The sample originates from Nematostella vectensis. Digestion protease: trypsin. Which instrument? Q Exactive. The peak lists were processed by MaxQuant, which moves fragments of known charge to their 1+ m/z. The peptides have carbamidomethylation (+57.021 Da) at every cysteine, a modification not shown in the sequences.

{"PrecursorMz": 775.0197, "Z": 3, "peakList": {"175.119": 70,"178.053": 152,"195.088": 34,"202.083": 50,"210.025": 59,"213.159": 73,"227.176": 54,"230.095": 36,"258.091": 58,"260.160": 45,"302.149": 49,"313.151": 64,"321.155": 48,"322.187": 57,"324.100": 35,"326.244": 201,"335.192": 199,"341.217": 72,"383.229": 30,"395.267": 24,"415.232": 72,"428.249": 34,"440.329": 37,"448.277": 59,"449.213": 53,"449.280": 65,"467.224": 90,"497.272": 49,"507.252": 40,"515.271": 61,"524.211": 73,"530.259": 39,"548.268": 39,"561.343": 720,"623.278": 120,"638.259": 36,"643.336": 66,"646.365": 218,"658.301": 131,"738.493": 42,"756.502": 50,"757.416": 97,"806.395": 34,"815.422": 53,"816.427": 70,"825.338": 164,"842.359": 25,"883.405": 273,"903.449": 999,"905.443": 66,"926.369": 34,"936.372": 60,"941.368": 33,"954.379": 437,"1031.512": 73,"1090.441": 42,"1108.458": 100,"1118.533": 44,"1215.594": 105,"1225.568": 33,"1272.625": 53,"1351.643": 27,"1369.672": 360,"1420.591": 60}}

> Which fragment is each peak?
y(1) 175.12; b(2) 195.09; internal PC-CO 230.10; internal PC 258.09; internal PSQ 313.15; y(2) 322.19; internal PGPSQ 467.22; b(5) 524.21; b(6) 623.28; y(5) 646.37; y(6) 806.40; b(8) 825.34; y(7) 903.45; b(9)-H2O 936.37; b(9) 954.38; y(8) 1031.51; b(11)-H2O 1090.44; b(11) 1108.46; y(9) 1118.53; y(10) 1215.59; y(11) 1272.63; y(12)-H2O 1351.64; y(12) 1369.67; b(14) 1420.59

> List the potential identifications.
HGAEEVSDEPGPSQPCPQVFR
Confidence: 99%